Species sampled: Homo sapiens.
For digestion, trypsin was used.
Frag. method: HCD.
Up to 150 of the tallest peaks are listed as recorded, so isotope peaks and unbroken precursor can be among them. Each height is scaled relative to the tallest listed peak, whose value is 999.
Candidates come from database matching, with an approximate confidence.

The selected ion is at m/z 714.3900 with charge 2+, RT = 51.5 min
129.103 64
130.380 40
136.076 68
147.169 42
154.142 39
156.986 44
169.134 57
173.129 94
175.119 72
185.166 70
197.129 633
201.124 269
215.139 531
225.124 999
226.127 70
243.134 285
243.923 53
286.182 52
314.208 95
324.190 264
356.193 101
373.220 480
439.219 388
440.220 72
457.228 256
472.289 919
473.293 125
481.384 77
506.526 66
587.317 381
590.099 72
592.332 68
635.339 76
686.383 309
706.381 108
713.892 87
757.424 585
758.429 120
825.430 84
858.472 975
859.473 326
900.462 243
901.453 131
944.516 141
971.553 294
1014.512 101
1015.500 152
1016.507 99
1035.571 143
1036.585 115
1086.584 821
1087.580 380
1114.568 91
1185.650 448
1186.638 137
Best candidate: (+42.01)-SLVDLTAVDVPTR, 0.99
Mods: acetylation on the N-terminus
Molecular formula: C62H106N16O22
Monoisotopic mass: 1426.7668 Da
Precursor error: -0.9 ppm
Share of listed intensity explained: 78%
Backbone bonds with an ion: 10 of 12
From protein: NADH dehydrogenase [ubiquinone] iron-sulfur protein 3, mitochondrial (NDUFS3, O75489)
Residues: 110-122
Neutral mass: 1426.765 Da
Order not shown by the fragments: S1-L2, P11-T12
Peak assignments:
mz,ion
169.134,internal VP-CO
175.119,y1
197.129,internal VP
215.139,a2
225.124,b2-H2O
226.127,b2-H2O isotope
243.134,b2
314.208,a3
324.190,b3-H2O
356.193,y3-NH3
373.220,y3
439.219,b4-H2O
440.220,b4-H2O isotope
457.228,b4
472.289,y4
473.293,y4 isotope
587.317,y5
686.383,y6
757.424,y7
758.429,y7 isotope
858.472,y8
859.473,y8 isotope
971.553,y9
1086.584,y10
1087.580,y10 isotope
1185.650,y11